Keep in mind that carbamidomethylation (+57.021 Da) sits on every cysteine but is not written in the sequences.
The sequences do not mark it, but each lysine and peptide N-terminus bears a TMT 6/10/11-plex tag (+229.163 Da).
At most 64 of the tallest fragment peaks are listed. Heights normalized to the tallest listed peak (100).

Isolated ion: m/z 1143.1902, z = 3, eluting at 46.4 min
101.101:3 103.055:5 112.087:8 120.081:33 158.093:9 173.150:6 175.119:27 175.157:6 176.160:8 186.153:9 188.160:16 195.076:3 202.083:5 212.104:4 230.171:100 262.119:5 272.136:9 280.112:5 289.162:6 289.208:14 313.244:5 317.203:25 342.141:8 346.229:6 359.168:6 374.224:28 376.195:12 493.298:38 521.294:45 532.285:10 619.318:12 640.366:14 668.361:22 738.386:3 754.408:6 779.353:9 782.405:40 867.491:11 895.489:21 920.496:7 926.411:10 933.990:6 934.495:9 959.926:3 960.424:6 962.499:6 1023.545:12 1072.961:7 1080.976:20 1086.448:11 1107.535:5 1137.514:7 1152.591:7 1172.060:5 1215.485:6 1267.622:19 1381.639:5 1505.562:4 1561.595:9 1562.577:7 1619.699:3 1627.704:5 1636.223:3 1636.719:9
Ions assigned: cleaved tag at 230.17, b3 at 521.29, b5 at 782.41, a3 at 493.30, imm F at 120.08, b2 at 374.22, y1 at 175.12, b1 at 317.20, b4 at 668.36, b6 at 895.49, y16++ at 1080.98, b9 at 1267.62, a1 at 289.21, a4 at 640.37, b7 at 1023.55, y6 at 619.32, y3 at 376.20, y9 at 1086.45, a6 at 867.49, y5 at 532.29, y8 at 926.41, y2-NH3 at 272.14, y1-NH3 at 158.09, y13 at 1561.60, b12++ isotope at 934.50, y7 at 779.35, imm R-NH3 at 112.09, b8 at 1152.59, precursor-NH3+++ at 1137.51, a5 at 754.41, y10 at 1215.49, y3-NH3 at 359.17, b12++ at 933.99, y2 at 289.16, a2 at 346.23, b13++ at 962.50, int FN at 262.12, int SN at 202.08, y14++ at 959.93
Call: SGFFNLQEDNQKGCEECFCSGVSNR (99%)
Formula: C137[13C]8H221N39[15N]2O49S3; Theoretical neutral mass: 3426.5433 Da; Precursor error: +1.6 ppm; Intensity explained: 82%; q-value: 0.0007; From protein: Laminin subunit alpha-2 (Lama2, Q60675); Precursor neutral mass: 3426.549 Da; Order not fixed by the main ion series: N10-Q11, C14-E15, G21-V22

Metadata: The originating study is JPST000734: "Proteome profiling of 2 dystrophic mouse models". Species of origin: Mus musculus. The sample: strain: C57BL/6 background; material: tibialis anterior muscle; health: mixed: healthy and Duchenne muscular dystrophy models; time: 16 weeks of age; multiplexed genotypes: wild type, mdx, mdx52 (3 mice each); fraction: IEF fraction 47. Proteolytic enzyme: trypsin. Spectra were acquired by HCD fragmentation; the instrument was Q Exactive.